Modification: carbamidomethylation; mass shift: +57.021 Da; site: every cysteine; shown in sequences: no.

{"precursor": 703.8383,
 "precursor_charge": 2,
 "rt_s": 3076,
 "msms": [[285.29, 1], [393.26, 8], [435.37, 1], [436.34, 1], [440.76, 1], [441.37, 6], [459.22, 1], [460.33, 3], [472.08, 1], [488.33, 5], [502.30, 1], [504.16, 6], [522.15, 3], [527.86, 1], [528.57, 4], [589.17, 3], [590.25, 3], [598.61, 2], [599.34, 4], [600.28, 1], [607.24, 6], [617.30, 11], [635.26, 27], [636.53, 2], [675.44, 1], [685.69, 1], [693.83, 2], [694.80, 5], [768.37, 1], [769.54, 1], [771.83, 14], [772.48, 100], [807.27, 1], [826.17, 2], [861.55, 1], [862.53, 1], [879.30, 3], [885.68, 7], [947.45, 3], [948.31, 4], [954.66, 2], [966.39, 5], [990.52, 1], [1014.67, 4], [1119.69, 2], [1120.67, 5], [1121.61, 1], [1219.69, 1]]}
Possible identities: {"YGGDEIPFSPYR[Label:13C(6)]": "high"}
Formula: C59[13C]6H89N15O20 | Calculated mass: 1405.6610 Da | Precursor error: +0.8 ppm | Matched intensity: 68% | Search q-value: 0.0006
Ion assignments: y3 at 441.37; y4 at 528.57; y6 at 772.48; y7 at 885.68; y8 at 1014.67; b4 at 393.26; b5 at 522.15; b6 at 635.26; b8 at 879.30; b9 at 966.39; b5-H2O at 504.16; b6-H2O at 617.30; b9-H2O at 948.31

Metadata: Source species: Mus musculus. Sample details: strain: TtT/GF; material: cultured cells; silac mix: vehicle (light) and TGFβ (heavy); fraction: fraction 3. The proteins underwent trypsin digestion. The measurements were made on LTQ Orbitrap. Fragments were measured at unit resolution, so match them within 0.5 m/z.